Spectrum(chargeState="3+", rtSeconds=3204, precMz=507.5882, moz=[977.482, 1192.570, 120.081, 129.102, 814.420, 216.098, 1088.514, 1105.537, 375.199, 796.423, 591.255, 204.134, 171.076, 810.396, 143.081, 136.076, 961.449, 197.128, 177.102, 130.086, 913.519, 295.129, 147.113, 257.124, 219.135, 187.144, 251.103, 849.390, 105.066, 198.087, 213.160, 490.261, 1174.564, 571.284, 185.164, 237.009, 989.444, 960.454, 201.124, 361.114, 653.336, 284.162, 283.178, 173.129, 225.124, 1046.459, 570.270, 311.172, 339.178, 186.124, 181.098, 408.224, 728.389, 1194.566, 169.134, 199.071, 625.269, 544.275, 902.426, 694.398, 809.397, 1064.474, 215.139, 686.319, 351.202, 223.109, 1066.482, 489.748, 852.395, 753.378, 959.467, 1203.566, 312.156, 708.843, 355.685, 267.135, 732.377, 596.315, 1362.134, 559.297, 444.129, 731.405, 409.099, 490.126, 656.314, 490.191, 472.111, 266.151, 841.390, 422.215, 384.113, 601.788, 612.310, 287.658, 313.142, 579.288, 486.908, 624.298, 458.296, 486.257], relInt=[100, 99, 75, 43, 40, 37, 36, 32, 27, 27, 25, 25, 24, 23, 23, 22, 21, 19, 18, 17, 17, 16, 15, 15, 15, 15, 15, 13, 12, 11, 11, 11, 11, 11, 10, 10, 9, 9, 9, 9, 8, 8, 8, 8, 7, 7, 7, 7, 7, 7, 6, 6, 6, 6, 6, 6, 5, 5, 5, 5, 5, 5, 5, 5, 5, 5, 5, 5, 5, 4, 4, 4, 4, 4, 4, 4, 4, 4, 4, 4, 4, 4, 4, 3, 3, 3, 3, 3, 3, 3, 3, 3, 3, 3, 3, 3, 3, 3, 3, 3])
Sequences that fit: {"NTLSQYSRYGFGK": "99%"}
Elemental formula: C68H101N19O21
Calculated monoisotopic mass: 1519.7419 Da
Matched intensity: 57%
Backbone bonds with an ion: 10 of 12
Neutral mass: 1519.743 Da
Order taken from the database: N1-T2, S7-R8
Labelled peaks: 147.11 (y1), 204.13 (y2), 351.20 (y3), 408.22 (y4), 571.28 (y5), 814.42 (y7), 977.48 (y8), 1105.54 (y9), 1192.57 (y10), 653.34 (y11++), 216.10 (b2), 544.28 (b5), 129.10 (y1-H2O), 130.09 (y1-NH3), 186.12 (y2-H2O), 355.69 (y6-NH3++), 959.47 (y8-H2O), 960.45 (y8-NH3), 1088.51 (y9-NH3), 1174.56 (y10-H2O), 198.09 (b2-H2O), 199.07 (b2-NH3), 311.17 (b3-H2O), 312.16 (b3-NH3), 173.13 (LS-CO internal), 187.14 (TL-CO internal), 197.13 (TL-H2O internal), 201.12 (LS internal), 215.14 (TL internal), 223.11 (YS-CO internal), 251.10 (YS internal), 570.27 (YSRY internal), 120.08 (immonium F), 136.08 (immonium Y)

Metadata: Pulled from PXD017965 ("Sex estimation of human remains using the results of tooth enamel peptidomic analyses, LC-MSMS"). The sample is from Homo sapiens. Sample conditions: material: tooth enamel (archaeological remains). Digestion enzyme: none used. Instrument for these spectra: Q Exactive.